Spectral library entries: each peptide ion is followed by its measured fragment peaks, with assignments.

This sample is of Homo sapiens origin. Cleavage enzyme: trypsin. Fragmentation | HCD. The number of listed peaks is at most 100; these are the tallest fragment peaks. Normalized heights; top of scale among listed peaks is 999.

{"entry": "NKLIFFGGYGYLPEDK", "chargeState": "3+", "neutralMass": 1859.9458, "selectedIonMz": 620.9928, "peakList": [[119.050,36],[120.082,406,"imm F"],[129.103,81,"y1-H2O"],[130.087,22,"y1-NH3"],[136.076,664,"imm Y"],[147.113,49,"y1"],[173.129,20],[175.120,13],[193.098,155,"internal-GY-CO"],[199.109,28,"internal-PE-CO"],[199.181,29,"internal-LI-CO"],[201.124,12],[205.098,28,"internal-FG"],[209.093,36,"internal-PE-H2O"],[221.093,86,"internal-GY"],[226.120,59,"b2-NH3"],[227.103,52,"internal-PE"],[227.176,37,"internal-LI"],[233.165,27,"internal-IF-CO"],[243.147,64,"b2"],[244.129,22,"y2-H2O"],[244.622,34,"y4(2+)"],[249.161,24,"internal-YL-CO"],[250.121,12],[261.160,28,"internal-IF"],[262.120,20,"internal-FGG"],[262.141,221,"y2"],[267.150,69,"internal-FF-CO"],[277.156,14,"internal-YL"],[278.115,26,"internal-GGY"],[286.142,13],[295.145,32,"internal-FF"],[300.167,12],[301.165,15,"y5(2+)"],[304.167,12],[321.194,17],[334.178,18,"internal-GYL"],[338.220,46,"b3-H2O"],[339.136,13],[342.131,140,"internal-PED"],[356.230,85,"b3"],[360.142,39],[361.194,15],[373.173,55,"y3-H2O"],[374.245,26,"internal-LIF"],[383.267,17],[384.158,28,"internal-YGY"],[390.214,28],[391.183,44,"y3"],[397.189,18],[409.186,15,"internal-FFGG"],[413.185,14],[413.251,13],[452.216,28],[452.288,12,"b4-NH3"],[455.216,26,"internal-LPED"],[469.315,122,"b4"],[470.222,74,"y4-H2O"],[470.326,22],[488.237,999,"y4"],[492.739,17,"y8(2+)"],[502.341,14,"internal-KLIF"],[503.299,47],[512.326,13],[530.342,15],[544.245,22],[551.333,43],[571.363,19],[583.295,35],[587.355,16],[594.302,13],[599.361,22,"b5-NH3"],[601.322,243,"y5"],[616.385,158,"b5"],[650.370,23],[651.320,21],[659.344,17],[673.408,34],[707.393,23],[730.441,20],[749.380,13],[763.454,52,"b6"],[764.385,141,"y6"],[766.407,13],[773.439,19],[791.456,15],[803.439,13],[820.483,24,"b7"],[821.406,419,"y7"],[843.467,17],[859.480,13,"b8-H2O"],[860.483,18],[877.499,164,"b8"],[976.504,13],[984.476,62,"y8"],[1041.496,42,"y9"],[1097.585,38,"b10"],[1098.517,97,"y10"],[1245.597,15],[1260.650,26,"b11"]]}
Match confidence: 99%

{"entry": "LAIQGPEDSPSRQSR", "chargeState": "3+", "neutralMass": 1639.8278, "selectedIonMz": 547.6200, "peakList": [[101.071,58,"imm Q"],[102.055,125,"imm E"],[110.072,16],[120.081,70],[127.087,15],[129.066,21],[129.102,170],[130.087,31],[131.118,46],[136.076,64],[141.066,18],[143.118,26],[147.113,38],[157.134,281,"a2"],[169.061,27],[169.134,27],[171.113,20],[175.119,69,"y1"],[185.129,327,"b2"],[186.087,20,"internal-QG"],[187.072,35],[187.144,36],[197.129,52],[199.108,44,"internal-PE-CO"],[201.124,16],[215.139,96],[225.124,40],[227.103,56,"internal-PE"],[240.134,20],[242.150,128,"internal-IQ"],[243.134,95],[253.191,30],[254.150,71],[258.151,134],[276.156,48],[282.145,84],[298.213,50,"b3"],[299.171,18,"internal-IQG"],[300.156,27],[313.188,30,"internal-AIQ"],[315.240,19],[319.173,45],[342.130,36,"internal-PED"],[383.193,16],[386.855,19],[387.188,19],[409.218,253,"y7(2+)"],[411.188,74],[418.241,32],[429.200,17],[442.546,78],[448.548,17,"y12(3+)"],[459.274,25],[466.732,54,"y8(2+)"],[486.244,24,"y13(3+)"],[490.243,19],[515.294,422],[537.262,33],[543.266,44],[549.270,375],[571.268,20,"y10-NH3(2+)"],[577.776,16],[579.779,206,"y10(2+)"],[586.964,19],[599.780,27,"y11-NH3(2+)"],[600.840,20],[608.290,999,"y11(2+)"],[628.378,21],[643.299,16],[643.834,18],[652.342,21],[652.840,26],[661.353,29],[663.315,89,"y12-H2O(2+)"],[663.808,325,"y12-NH3(2+)"],[672.320,403,"y12(2+)"],[685.827,25],[705.354,17],[710.353,111],[715.411,32],[720.878,24],[728.861,291,"y13(2+)"],[750.345,25],[755.869,17,"y14-NH3(2+)"],[759.354,31],[764.380,179,"y14(2+)"],[765.864,34],[774.873,95],[789.447,18],[802.442,31],[814.391,19],[817.427,46,"y7"],[823.400,148],[873.482,26],[881.449,23],[979.482,20],[997.497,39],[1001.537,18],[1015.505,36],[1072.575,23]]}
Match confidence: 90%

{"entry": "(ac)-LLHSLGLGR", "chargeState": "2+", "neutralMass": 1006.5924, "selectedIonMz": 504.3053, "peakList": [[110.072,504,"imm H"],[128.108,19,"a1"],[149.045,40],[158.093,51,"y1-NH3"],[166.062,18],[175.120,91,"y1"],[178.135,16],[179.094,17],[207.088,12,"internal-HS-H2O"],[215.115,47,"y2-NH3"],[221.085,11],[223.155,67,"internal-LH-CO"],[225.100,97,"internal-HS"],[232.141,43,"y2"],[234.125,35],[251.151,159,"internal-LH"],[251.177,34,"b2-H2O"],[258.146,40,"internal-SLG"],[269.188,15,"b2"],[281.053,89],[283.051,12],[290.163,17],[299.063,85],[301.061,15],[302.164,31],[320.174,51,"internal-LHS-H2O"],[328.200,11,"y3-NH3"],[338.184,37,"internal-LHS"],[345.225,13,"y3"],[345.978,14],[359.026,12],[361.210,120,"y7-H2O(2+)"],[370.216,125,"y7(2+)"],[371.798,18],[378.252,49,"a3"],[385.222,39,"y4-NH3"],[389.808,69],[400.990,13],[402.248,230,"y4"],[406.247,119,"b3"],[407.818,59],[415.039,18],[417.755,43,"y8-H2O(2+)"],[425.830,12],[445.798,42],[463.808,70],[465.289,14],[475.269,50,"b4-H2O"],[481.820,40],[493.280,73,"b4"],[495.299,19,"prec-H2O(2+)"],[498.308,13,"y5-NH3"],[515.332,329,"y5"],[567.331,11],[584.358,60,"y6-H2O"],[585.345,39],[588.353,12,"b5-H2O"],[602.365,999,"y6"],[612.348,82],[663.386,17,"b6"],[721.411,73,"y7-H2O"],[739.425,390,"y7"],[852.507,52,"y8"]]}
Match confidence: 99%

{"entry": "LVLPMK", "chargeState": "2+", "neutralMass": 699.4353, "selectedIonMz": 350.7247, "peakList": [[129.103,84,"y1-H2O"],[130.087,54,"y1-NH3"],[143.805,43],[147.113,218,"y1"],[153.844,37],[170.274,43],[171.289,46],[183.149,90,"internal-LP-CO"],[184.091,43],[185.164,999,"a2"],[201.106,132,"internal-PM-CO"],[204.170,47],[204.658,46],[211.144,141,"internal-LP"],[213.159,330,"b2"],[229.102,217,"internal-PM"],[241.247,47],[278.154,104,"y2"],[284.009,360],[305.991,65],[324.175,105],[326.809,54],[332.545,64],[357.192,63],[375.205,969,"y3"],[384.528,57],[421.038,56],[470.280,135,"y4-H2O"],[488.291,541,"y4"],[587.362,77,"y5"],[727.676,70]]}
Match confidence: 99%

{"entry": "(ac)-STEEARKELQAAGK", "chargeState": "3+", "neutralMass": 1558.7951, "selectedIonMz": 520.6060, "peakList": [[101.107,34,"imm K"],[102.055,439,"a1"],[110.071,30],[118.282,27],[120.081,80],[120.276,30],[121.166,28],[129.102,274,"y1-H2O"],[129.680,27],[130.086,111,"y1-NH3"],[136.076,79],[140.582,30],[141.066,32],[147.113,184,"y1"],[157.097,34],[159.092,107],[161.093,28],[171.077,46],[175.388,28],[183.113,39],[185.092,267],[186.124,60,"y2-H2O"],[187.071,56],[189.087,77],[195.077,38],[197.759,29],[201.124,105],[203.102,311,"a2"],[204.134,189,"y2"],[213.087,231,"b2-H2O"],[223.108,32],[229.119,83],[231.097,201,"b2"],[260.929,34],[261.423,31],[275.173,94,"y3"],[290.400,35],[324.119,29],[332.375,34],[342.129,37,"b3-H2O"],[346.212,76,"y4"],[370.685,131],[371.195,39,"internal-ELQ"],[371.430,34],[379.939,32],[390.425,34],[407.901,36],[408.169,31],[416.345,28],[474.267,36,"y5"],[477.597,81],[478.830,90],[485.084,32],[490.836,31],[496.834,159],[499.777,33],[508.937,102],[510.609,35],[514.600,279,"prec-H2O(3+)"],[515.278,109],[536.315,192,"y10(2+)"],[536.833,55],[549.799,37],[584.318,57],[588.269,64],[591.840,76,"y11-H2O(2+)"],[600.380,33],[600.836,291,"y11(2+)"],[601.346,168],[602.939,32],[622.857,53],[639.279,64],[643.334,55,"b11(2+)"],[656.364,82,"y12-H2O(2+)"],[656.864,103,"y12-H2O(2+) M+1"],[665.359,999,"y12(2+)"],[672.352,39],[686.381,60],[706.897,84],[707.377,84,"y13-NH3(2+)"],[715.884,415,"y13(2+)"],[716.899,85],[720.892,56],[728.905,35],[740.388,60],[748.454,37],[811.379,100],[840.411,64],[859.381,33],[896.745,47],[921.175,35],[1127.609,44],[1421.469,34],[1452.161,36],[1508.127,35],[1511.867,56]]}
Match confidence: 99%

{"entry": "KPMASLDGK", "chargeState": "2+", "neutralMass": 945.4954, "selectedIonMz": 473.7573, "peakList": [[110.072,28],[119.556,16],[125.477,18],[129.103,632,"y1-H2O"],[130.066,27],[130.087,53,"y1-NH3"],[132.082,25],[136.077,22],[141.103,29],[143.047,21],[147.113,118,"y1"],[153.103,44],[175.120,66],[186.125,131,"y2-H2O"],[199.182,61],[201.107,51,"internal-PM-CO"],[204.135,573,"y2"],[226.120,32],[226.156,40,"b2"],[229.101,40,"internal-PM"],[274.119,100],[274.188,234],[284.104,43],[288.204,35],[300.139,52,"internal-PMA"],[316.301,32],[319.163,58,"y3"],[339.189,37,"b3-H2O"],[359.691,41],[360.193,65],[370.998,201],[389.009,59],[409.710,217,"y8(2+)"],[432.245,41,"y4"],[435.227,35],[456.237,36],[464.755,131,"prec-H2O(2+)"],[464.962,115],[465.245,194,"prec-NH3(2+)"],[469.193,41],[519.278,64,"y5"],[529.313,47],[550.302,33],[562.798,39],[590.318,250,"y6"],[591.314,44],[597.822,156],[598.314,49],[615.287,146,"internal-PMASLD"],[621.322,47],[628.350,39,"b6"],[644.338,171],[671.376,175],[718.375,132],[721.358,286,"y7"],[725.366,49,"b7-H2O"],[726.359,48,"b7-NH3"],[728.688,33],[743.377,304,"b7"],[800.395,129,"b8"],[818.412,999,"y8"]]}
Match confidence: 99%